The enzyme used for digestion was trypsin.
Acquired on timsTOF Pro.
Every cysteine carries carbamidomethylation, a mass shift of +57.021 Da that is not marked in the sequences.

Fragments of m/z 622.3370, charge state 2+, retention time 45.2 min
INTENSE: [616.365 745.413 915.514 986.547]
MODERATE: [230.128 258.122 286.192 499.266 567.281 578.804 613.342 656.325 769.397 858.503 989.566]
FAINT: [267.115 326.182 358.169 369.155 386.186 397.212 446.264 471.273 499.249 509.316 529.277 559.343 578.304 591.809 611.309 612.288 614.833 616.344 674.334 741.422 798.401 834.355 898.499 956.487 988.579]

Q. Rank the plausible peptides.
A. AWAGLEGLDLAK
Match probability: 0.99
Next best: none

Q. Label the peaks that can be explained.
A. {"a2": 230.128, "b2": 258.122, "b4": 386.186, "y4": 446.264, "a5": 471.273, "b5": 499.266, "y5": 559.343, "y11-NH3++": 578.304, "p-H2O++": 613.342, "y6": 616.365, "y7": 745.413, "b8": 798.401, "y8": 858.503, "y9-NH3": 898.499, "y9": 915.514, "y10": 986.547}